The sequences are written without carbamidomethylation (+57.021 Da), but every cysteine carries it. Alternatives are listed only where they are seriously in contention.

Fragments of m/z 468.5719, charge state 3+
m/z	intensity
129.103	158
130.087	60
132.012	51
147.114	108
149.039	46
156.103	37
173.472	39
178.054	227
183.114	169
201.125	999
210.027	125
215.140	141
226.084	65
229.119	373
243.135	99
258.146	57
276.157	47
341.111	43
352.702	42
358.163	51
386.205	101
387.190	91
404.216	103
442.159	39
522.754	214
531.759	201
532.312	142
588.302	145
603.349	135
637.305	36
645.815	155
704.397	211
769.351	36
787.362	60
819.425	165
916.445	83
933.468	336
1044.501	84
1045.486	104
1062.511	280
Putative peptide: IDIENDTAKQEK
Certainty: 99%
Runners-up: none
Monoisotopic mass: 1402.6940 Da; Mass error: -0.1 ppm; Explained intensity: 83%; Bond coverage: 11 of 11; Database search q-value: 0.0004; From protein: Sec-independent protein translocase protein TatA (E, Q1Q688); Position in protein: 64-75; Neutral mass: 1402.694 Da
Assignments:
y1-18: 129.10
y1-17: 130.09
y1: 147.11
a2: 201.13
internal IE-28: 215.14
b2: 229.12
internal IE: 243.14
y2-18: 258.15
y2: 276.16
y6(2+): 352.70
internal DIE: 358.16
y3-18: 386.21
y3-17: 387.19
y3: 404.22
y9-18(2+): 522.75
y9(2+): 531.76
y4: 532.31
y10(2+): 588.30
y5: 603.35
y11-17(2+): 637.31
y11(2+): 645.82
y6: 704.40
y7: 819.43
y8-17: 916.45
y8: 933.47
y9-18: 1044.50
y9-17: 1045.49
y9: 1062.51

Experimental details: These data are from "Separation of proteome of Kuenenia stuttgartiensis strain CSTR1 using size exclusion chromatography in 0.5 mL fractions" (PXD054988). Sample source (organism): Candidatus Kuenenia stuttgartensis. Recorded for this sample: run type: fraction series; strain: CSTR1; material: cell extract; extract: size exclusion fraction F4 (0.5 mL); fraction: F4. The digesting enzyme was trypsin. Data were collected with HCD fragmentation on Orbitrap Fusion.